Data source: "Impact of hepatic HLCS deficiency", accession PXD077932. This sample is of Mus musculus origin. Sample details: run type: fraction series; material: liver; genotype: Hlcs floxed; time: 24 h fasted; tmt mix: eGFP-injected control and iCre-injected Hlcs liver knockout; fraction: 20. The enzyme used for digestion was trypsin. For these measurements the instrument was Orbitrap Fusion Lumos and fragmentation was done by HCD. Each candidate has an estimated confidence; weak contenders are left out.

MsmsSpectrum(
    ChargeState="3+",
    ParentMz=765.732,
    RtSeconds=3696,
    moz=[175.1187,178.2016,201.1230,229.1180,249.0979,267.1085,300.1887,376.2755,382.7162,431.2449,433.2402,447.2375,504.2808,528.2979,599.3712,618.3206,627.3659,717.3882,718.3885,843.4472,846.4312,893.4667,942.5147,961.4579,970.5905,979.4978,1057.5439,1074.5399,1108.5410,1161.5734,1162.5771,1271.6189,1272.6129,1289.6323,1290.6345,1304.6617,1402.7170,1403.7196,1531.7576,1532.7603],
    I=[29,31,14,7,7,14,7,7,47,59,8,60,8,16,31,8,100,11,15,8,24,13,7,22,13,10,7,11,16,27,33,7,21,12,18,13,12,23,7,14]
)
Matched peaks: 175.1187 (y1 +R) | 618.3206 (y5) | 717.3882 (y6 +V) | 846.4312 (y7 +E) | 961.4579 (y8 +D) | 1074.5399 (y9 +L) | 1161.5734 (y10 +S) | 1289.6323 (y11 +Q) | 1402.7170 (y12 +I) | 1531.7576 (y13 +E) | 431.2449 (b2 +[TMT6plex]-SN) | 528.2979 (b3 +P) | 627.3659 (b4 +V) | 382.7162 (b5^2 +H) | 893.4667 (b6 +E) | 447.2375 (b6^2) | 1271.6189 (y11-H2O) | 1272.6129 (y11-NH3) | 599.3712 (a4) | 201.1230 (internal-SL) | 229.1180 (internal-LD) | 249.0979 (internal-HE-H2O) | 267.1085 (internal-HE) | 1162.5771 (y10 M+1) | 1290.6345 (y11 M+1)
Candidate sequences: {"[TMT6plex]-SNPVHEIQSLDEVTNLDR": "high"}
Formula: C94[13C]4H160N27[15N]O35; Explained intensity: 76%; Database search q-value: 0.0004; Source protein: Endoplasmic reticulum resident protein 44 (Erp44, Q9D1Q6); Protein positions: 141-158; Species: Mus musculus; Precursor neutral mass: 2294.174 Da; Residues whose order the peaks leave open: S1-N2, T14-D17